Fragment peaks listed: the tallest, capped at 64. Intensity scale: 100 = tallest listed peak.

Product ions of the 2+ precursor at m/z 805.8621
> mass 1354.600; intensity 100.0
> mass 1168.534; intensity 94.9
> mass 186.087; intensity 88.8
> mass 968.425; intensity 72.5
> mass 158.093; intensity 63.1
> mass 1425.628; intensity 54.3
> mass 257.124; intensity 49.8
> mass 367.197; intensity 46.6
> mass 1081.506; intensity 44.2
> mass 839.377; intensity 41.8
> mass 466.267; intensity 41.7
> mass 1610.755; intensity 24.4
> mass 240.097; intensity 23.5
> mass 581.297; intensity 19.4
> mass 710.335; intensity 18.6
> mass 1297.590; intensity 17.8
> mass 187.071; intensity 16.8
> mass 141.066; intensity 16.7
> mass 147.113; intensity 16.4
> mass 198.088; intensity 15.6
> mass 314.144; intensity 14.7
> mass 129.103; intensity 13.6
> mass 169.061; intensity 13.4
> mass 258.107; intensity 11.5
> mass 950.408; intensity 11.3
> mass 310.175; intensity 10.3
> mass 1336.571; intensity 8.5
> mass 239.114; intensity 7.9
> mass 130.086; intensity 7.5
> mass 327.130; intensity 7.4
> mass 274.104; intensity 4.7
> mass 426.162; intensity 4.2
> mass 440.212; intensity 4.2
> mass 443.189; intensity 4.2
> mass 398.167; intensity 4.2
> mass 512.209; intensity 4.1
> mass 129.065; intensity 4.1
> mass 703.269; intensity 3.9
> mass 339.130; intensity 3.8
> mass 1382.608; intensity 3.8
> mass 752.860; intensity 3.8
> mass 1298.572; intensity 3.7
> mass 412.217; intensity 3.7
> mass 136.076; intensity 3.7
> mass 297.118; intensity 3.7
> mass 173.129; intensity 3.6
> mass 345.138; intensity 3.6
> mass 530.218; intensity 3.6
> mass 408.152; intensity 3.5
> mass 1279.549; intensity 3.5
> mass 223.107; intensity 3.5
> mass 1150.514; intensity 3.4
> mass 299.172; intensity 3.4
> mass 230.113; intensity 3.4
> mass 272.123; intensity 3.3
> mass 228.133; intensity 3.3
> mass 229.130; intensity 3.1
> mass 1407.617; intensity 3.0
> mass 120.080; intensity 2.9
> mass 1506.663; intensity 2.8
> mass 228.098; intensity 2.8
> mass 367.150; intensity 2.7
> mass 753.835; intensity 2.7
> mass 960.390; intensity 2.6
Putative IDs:
1) NAAGESLEEEDVGYK (99%)
Modifications: none; Molecular formula: C67H103N17O29; Theoretical neutral mass: 1609.7108 Da; Precursor error: -0.7 ppm; Cleavages seen: 13 of 14; From protein: OPT oligopeptide transporter (SMACR_03063, A0A8S8ZU29); Residues: 532-546; Taxon: Sordaria macrospora; Neutral mass: 1609.710 Da
Identified fragments:
> mass 1354.600; intensity 100.0; annotation y12
> mass 1168.534; intensity 94.9; annotation y10
> mass 186.087; intensity 88.8; annotation b2
> mass 968.425; intensity 72.5; annotation y8
> mass 158.093; intensity 63.1; annotation a2
> mass 1425.628; intensity 54.3; annotation y13
> mass 257.124; intensity 49.8; annotation b3
> mass 367.197; intensity 46.6; annotation y3
> mass 1081.506; intensity 44.2; annotation y9
> mass 839.377; intensity 41.8; annotation y7
> mass 466.267; intensity 41.7; annotation y4
> mass 1610.755; intensity 24.4; annotation none
> mass 240.097; intensity 23.5; annotation b3-NH3
> mass 581.297; intensity 19.4; annotation y5
> mass 710.335; intensity 18.6; annotation y6
> mass 1297.590; intensity 17.8; annotation y11
> mass 187.071; intensity 16.8; annotation internal GE
> mass 141.066; intensity 16.7; annotation none
> mass 147.113; intensity 16.4; annotation y1
> mass 198.088; intensity 15.6; annotation none
> mass 314.144; intensity 14.7; annotation b4
> mass 129.103; intensity 13.6; annotation y1-H2O
> mass 169.061; intensity 13.4; annotation b2-NH3
> mass 258.107; intensity 11.5; annotation internal AGE
> mass 950.408; intensity 11.3; annotation y8-H2O
> mass 310.175; intensity 10.3; annotation y2
> mass 1336.571; intensity 8.5; annotation none
> mass 239.114; intensity 7.9; annotation b3-H2O
> mass 130.086; intensity 7.5; annotation y1-NH3
> mass 327.130; intensity 7.4; annotation none
> mass 274.104; intensity 4.7; annotation internal GES
> mass 426.162; intensity 4.2; annotation b5-NH3
> mass 440.212; intensity 4.2; annotation none
> mass 443.189; intensity 4.2; annotation b5
> mass 398.167; intensity 4.2; annotation none
> mass 512.209; intensity 4.1; annotation b6-H2O
> mass 129.065; intensity 4.1; annotation internal AG
> mass 703.269; intensity 3.9; annotation none
> mass 339.130; intensity 3.8; annotation none
> mass 1382.608; intensity 3.8; annotation none
> mass 752.860; intensity 3.8; annotation none
> mass 1298.572; intensity 3.7; annotation none
> mass 412.217; intensity 3.7; annotation none
> mass 136.076; intensity 3.7; annotation Y immonium
> mass 297.118; intensity 3.7; annotation b4-NH3
> mass 173.129; intensity 3.6; annotation none
> mass 345.138; intensity 3.6; annotation internal AGES
> mass 530.218; intensity 3.6; annotation b6
> mass 408.152; intensity 3.5; annotation none
> mass 1279.549; intensity 3.5; annotation none
> mass 223.107; intensity 3.5; annotation none
> mass 1150.514; intensity 3.4; annotation y10-H2O
> mass 299.172; intensity 3.4; annotation none
> mass 230.113; intensity 3.4; annotation none
> mass 272.123; intensity 3.3; annotation internal DVG
> mass 228.133; intensity 3.3; annotation none
> mass 229.130; intensity 3.1; annotation a3
> mass 1407.617; intensity 3.0; annotation y13-H2O
> mass 120.080; intensity 2.9; annotation none
> mass 1506.663; intensity 2.8; annotation none
> mass 228.098; intensity 2.8; annotation none
> mass 367.150; intensity 2.7; annotation none
> mass 753.835; intensity 2.7; annotation none
> mass 960.390; intensity 2.6; annotation none

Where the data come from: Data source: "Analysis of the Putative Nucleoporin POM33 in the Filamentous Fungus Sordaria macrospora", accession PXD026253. The analysed material came from Sordaria macrospora. Proteins were cut into peptides with trypsin. Acquisition was done on Q Exactive HF. Fragments with a clear isotope pattern were recalculated as singly charged ions.